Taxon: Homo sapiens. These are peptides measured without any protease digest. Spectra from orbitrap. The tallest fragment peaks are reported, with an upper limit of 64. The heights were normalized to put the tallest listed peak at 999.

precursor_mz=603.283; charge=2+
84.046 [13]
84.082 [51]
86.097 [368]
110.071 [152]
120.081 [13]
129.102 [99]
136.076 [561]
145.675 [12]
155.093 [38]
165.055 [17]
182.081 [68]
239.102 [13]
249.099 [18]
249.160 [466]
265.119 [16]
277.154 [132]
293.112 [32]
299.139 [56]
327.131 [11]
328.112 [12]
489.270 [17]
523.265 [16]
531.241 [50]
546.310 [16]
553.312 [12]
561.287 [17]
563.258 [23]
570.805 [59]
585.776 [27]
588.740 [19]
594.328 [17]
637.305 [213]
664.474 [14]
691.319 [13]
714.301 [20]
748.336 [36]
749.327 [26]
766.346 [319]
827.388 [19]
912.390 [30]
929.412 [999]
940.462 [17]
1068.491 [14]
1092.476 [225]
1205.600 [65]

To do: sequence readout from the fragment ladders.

With m/z 603.283 and charge 2+, the precursor has a neutral mass of 1204.551 Da.

y-ion ladder, read starting at the C-terminus, from H2O plus a proton (19.018):
y1 182.081: +163.063 = Y
y2 239.102: +57.021 = G
y4 523.265: +284.163 = a gap (could be Q + R, in either order)
y5 637.305: +114.040 = N
y6 766.346: +129.041 = E
y7 929.412: +163.066 = Y
y8 1092.476: +163.064 = Y
Subtract the last y ion from the whole peptide (MH+): 113.08 = L/I

So far the sequence reads LYYEN<284.163>GY, with masses in place of the unread parts. L is written for L/I.

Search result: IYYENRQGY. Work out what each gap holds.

The gap of 284.163 is RQ, calculated 284.160.
The whole peptide comes to 1204.551 Da, against 1204.551 measured.

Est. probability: 99%
Fragment matches:
  84.05 imm. E-H2O
  86.10 imm. L/I
  136.08 imm. Y
  182.08 y1
  239.10 y2
  249.16 a2
  265.12 YE-CO internal
  277.15 b2
  293.11 YE internal
  523.27 y4
  563.26 YENR internal
  637.31 y5
  748.34 y6-H2O
  749.33 y6-NH3
  766.35 y6
  912.39 y7-NH3
  929.41 y7
  1092.48 y8